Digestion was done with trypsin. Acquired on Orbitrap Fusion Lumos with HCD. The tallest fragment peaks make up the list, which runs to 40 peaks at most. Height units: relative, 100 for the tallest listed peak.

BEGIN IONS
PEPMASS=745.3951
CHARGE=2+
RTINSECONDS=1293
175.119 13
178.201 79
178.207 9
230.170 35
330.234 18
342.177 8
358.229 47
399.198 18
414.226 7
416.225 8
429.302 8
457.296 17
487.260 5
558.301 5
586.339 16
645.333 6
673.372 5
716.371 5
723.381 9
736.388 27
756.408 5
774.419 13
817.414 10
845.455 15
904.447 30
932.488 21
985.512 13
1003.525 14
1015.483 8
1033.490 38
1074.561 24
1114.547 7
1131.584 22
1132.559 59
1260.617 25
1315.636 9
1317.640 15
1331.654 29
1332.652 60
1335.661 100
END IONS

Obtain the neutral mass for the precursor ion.
1488.776 Da, the result of (m/z minus 1.00728) times 2.

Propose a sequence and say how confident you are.
[TMT6plex]-QVESTASAAGPSR (prob. 0.99)

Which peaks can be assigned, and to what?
{"175.12": "y1", "230.17": "cleaved tag", "330.23": "a1", "342.18": "y3-NH3", "358.23": "b1", "399.20": "y4-NH3", "416.23": "y4", "429.30": "a2", "457.30": "b2", "487.26": "y5", "558.30": "y6", "586.34": "b3", "645.33": "y7", "673.37": "b4", "716.37": "y8", "736.39": "precursor-H2O^2", "756.41": "b5-H2O", "774.42": "b5", "817.41": "y9", "845.46": "b6", "904.45": "y10", "932.49": "b7", "985.51": "b8-H2O", "1003.53": "b8", "1015.48": "y11-H2O", "1033.49": "y11", "1074.56": "b9", "1131.58": "b10", "1132.56": "y12"}

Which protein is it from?
Septin-9 (Septin9, Q80UG5), residues 118 to 130.

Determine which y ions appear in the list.
y1, y4, y5, y6, y7, y8, y9, y10, y11 and y12.

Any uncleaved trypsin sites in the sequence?
Zero missed sites.